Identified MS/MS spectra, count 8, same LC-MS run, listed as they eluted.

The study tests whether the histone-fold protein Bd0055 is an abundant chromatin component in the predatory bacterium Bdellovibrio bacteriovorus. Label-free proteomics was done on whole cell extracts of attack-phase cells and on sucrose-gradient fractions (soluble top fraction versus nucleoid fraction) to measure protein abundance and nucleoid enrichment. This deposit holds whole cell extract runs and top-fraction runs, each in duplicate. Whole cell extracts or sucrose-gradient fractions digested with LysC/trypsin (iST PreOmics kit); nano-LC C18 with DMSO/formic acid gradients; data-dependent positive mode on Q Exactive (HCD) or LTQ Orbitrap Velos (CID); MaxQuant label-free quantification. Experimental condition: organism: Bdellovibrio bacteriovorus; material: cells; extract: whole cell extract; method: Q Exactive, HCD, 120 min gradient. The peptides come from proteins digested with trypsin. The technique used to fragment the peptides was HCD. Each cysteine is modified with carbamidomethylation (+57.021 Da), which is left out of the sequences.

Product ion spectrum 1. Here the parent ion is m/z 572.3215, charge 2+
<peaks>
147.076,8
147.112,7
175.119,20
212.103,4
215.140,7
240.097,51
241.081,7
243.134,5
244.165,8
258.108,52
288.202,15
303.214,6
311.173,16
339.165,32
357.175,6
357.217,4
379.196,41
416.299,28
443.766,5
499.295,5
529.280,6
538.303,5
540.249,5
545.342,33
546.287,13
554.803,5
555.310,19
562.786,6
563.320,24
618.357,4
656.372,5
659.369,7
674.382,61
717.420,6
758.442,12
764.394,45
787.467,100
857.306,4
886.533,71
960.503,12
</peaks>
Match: EQVLEEIRK
P(correct): 0.99
Other contenders: none close
PTMs: none; Matched intensity: 66%; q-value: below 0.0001
Fragment matches: 147.112 y1, 215.140 internal LE-CO, 240.097 b2-H2O, 241.081 b2-NH3, 243.134 internal LE, 258.108 b2, 303.214 y2, 339.165 b3-H2O, 357.175 b3, 416.299 y3, 443.766 y7(2+), 499.295 y8-NH3(2+), 545.342 y4, 563.320 p-H2O(2+), 656.372 y5-H2O, 674.382 y5, 787.467 y6, 886.533 y7

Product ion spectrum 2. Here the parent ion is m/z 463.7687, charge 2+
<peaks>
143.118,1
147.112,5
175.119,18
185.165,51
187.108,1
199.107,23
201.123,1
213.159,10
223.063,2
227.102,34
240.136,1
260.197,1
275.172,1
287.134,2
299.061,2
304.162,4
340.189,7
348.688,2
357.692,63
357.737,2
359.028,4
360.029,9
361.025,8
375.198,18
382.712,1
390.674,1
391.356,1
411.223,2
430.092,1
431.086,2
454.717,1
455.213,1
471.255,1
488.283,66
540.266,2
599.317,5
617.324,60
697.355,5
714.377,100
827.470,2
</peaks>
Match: VLPEIAER
P(correct): 0.99
Other contenders: none close
PTMs: none; Matched intensity: 91%; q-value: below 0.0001
Fragment matches: 175.119 y1, 185.165 a2, 199.107 internal PE-CO, 213.159 b2, 227.102 internal PE, 287.134 y2-NH3, 304.162 y2, 340.189 internal LPE, 348.688 y6-H2O(2+), 357.692 y6(2+), 375.198 y3, 411.223 internal PEIA, 471.255 y4-NH3, 488.283 y4, 540.266 internal PEIAE, 599.317 y5-H2O, 617.324 y5, 697.355 y6-NH3, 714.377 y6

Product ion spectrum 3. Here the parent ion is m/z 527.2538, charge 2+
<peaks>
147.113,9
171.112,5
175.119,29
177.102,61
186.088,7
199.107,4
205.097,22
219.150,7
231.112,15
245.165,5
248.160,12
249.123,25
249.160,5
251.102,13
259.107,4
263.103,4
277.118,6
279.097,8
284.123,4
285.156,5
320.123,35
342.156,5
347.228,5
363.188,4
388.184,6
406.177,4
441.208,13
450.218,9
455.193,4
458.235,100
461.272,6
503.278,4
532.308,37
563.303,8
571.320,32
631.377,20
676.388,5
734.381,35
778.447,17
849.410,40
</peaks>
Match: GFDYLPADR
P(correct): 0.99
Other contenders: none close
PTMs: none; Matched intensity: 62%; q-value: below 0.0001
Fragment matches: 175.119 y1, 177.102 a2, 205.097 b2, 251.102 internal DY-CO, 263.103 internal FD, 279.097 internal DY, 284.123 internal PAD, 320.123 b3, 441.208 y4-NH3, 458.235 y4, 571.320 y5, 734.381 y6, 849.410 y7
Probable co-eluting peptide: EFFVANVTK, 2+, precursor 527.78. Ions: 147.113 y1, 248.160 y2, 277.118 b2, 347.228 y3, 461.272 y4, 532.308 y5, 631.377 y6, 778.447 y7

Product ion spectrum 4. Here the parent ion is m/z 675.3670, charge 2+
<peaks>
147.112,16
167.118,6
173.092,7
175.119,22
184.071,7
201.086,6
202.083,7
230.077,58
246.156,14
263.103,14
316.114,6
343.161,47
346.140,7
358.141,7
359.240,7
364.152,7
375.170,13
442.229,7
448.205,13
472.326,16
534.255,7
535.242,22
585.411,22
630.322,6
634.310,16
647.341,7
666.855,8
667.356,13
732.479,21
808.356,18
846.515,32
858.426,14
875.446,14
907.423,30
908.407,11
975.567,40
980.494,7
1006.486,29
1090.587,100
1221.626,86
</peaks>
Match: KMDENFLLIAR
P(correct): 0.99
Other contenders: none close
PTMs: none; Matched intensity: 49%; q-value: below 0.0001
Fragment matches: 175.119 y1, 246.156 y2, 358.141 b3-NH3, 359.240 y3, 375.170 b3, 472.326 y4, 585.411 y5, 666.855 p-NH3(2+), 732.479 y6, 846.515 y7, 975.567 y8, 1090.587 y9, 1221.626 y10

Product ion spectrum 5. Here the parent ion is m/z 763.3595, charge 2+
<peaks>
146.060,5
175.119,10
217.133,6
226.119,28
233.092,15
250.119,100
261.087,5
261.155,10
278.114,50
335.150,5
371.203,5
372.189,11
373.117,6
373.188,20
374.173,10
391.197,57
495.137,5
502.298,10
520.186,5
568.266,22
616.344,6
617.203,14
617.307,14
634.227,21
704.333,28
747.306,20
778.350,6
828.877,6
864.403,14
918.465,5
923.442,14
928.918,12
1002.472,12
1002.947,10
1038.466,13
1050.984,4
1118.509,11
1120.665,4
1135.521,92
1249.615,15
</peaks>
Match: NYLPDCFNIQNK
P(correct): 0.99
Other contenders: none close
PTMs: only the fixed ones; Matched intensity: 65%; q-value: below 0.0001
Fragment matches: 250.119 a2, 261.087 b2-NH3, 261.155 y2, 278.114 b2, 371.203 y3-H2O, 372.189 y3-NH3, 373.117 internal PDC, 373.188 b3-H2O, 374.173 b3-NH3, 391.197 b3, 502.298 y4, 520.186 internal PDCF, 568.266 y9(2+), 616.344 y5, 634.227 internal PDCFN, 923.442 y7, 1038.466 y8, 1135.521 y9

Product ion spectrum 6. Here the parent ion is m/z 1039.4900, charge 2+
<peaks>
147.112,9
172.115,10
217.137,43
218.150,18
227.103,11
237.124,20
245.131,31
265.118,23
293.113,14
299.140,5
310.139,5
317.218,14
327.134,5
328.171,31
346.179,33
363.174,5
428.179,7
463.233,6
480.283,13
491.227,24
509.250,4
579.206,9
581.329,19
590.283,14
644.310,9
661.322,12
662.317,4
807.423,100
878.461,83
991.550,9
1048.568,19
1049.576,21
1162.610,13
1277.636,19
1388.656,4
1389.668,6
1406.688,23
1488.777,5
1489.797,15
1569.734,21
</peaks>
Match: MITYYEDNGIAPETYVAK
P(correct): 0.99
Other contenders: none close
PTMs: none; Matched intensity: 90%; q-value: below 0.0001
Fragment matches: 147.112 y1, 217.137 a2, 218.150 y2, 227.103 internal PE, 237.124 internal TY-CO, 245.131 b2, 265.118 internal TY, 293.113 internal YE, 299.140 internal YY-CO, 317.218 y3, 327.134 internal YY, 328.171 b3-H2O, 346.179 b3, 428.179 internal TYY, 480.283 y4, 491.227 b4-H2O, 581.329 y5, 590.283 internal PETYV, 661.322 internal PETYVA, 807.423 y7, 878.461 y8, 991.550 y9, 1048.568 y10, 1049.576 y10 iso1, 1162.610 y11, 1277.636 y12, 1388.656 y13-H2O, 1389.668 y13-H2O iso1, 1406.688 y13, 1569.734 y14

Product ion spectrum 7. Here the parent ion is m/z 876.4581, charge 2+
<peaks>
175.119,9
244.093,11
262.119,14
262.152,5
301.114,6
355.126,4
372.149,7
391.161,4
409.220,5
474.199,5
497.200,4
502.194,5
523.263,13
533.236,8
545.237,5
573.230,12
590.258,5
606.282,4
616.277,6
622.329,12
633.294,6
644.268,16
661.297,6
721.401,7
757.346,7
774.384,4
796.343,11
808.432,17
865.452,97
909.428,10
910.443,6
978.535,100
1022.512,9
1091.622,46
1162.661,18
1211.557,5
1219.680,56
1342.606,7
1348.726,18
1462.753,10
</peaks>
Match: AAFNEGAILGSVVNFSR
P(correct): 0.99
Other contenders: none close
PTMs: none; Matched intensity: 84%; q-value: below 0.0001
Fragment matches: 175.119 y1, 244.093 internal NE, 262.119 internal FN, 262.152 y2, 301.114 internal NEG, 372.149 internal NEGA, 391.161 internal FNE, 409.220 y3, 523.263 y4, 533.236 b5, 573.230 b6-NH3, 590.258 b6, 622.329 y5, 644.268 b7-NH3, 661.297 b7, 721.401 y6, 757.346 b8-NH3, 774.384 b8, 808.432 y7, 865.452 y8, 978.535 y9, 1091.622 y10, 1162.661 y11, 1219.680 y12, 1348.726 y13

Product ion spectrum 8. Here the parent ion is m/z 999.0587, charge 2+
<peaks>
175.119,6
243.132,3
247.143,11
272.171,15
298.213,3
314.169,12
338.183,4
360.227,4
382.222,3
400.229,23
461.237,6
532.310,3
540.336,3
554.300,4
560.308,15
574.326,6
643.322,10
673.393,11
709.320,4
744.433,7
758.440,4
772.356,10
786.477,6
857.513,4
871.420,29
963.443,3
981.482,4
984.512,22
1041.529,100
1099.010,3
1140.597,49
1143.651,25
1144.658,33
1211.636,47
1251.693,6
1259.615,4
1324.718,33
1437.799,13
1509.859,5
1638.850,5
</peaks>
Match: VFLEALLAVGIVEQDQPR
P(correct): 0.99
Other contenders: none close
PTMs: none; Matched intensity: 79%; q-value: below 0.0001
Fragment matches: 175.119 y1, 243.132 internal LE, 247.143 b2, 272.171 y2, 298.213 internal ALL, 314.169 internal LEA, 360.227 b3, 382.222 y3-H2O, 400.229 y3, 461.237 internal FLEA, 532.310 a5, 560.308 b5, 643.322 y5, 673.393 b6, 772.356 y6, 786.477 b7, 857.513 b8, 871.420 y7, 984.512 y8, 1041.529 y9, 1140.597 y10, 1211.636 y11, 1324.718 y12, 1437.799 y13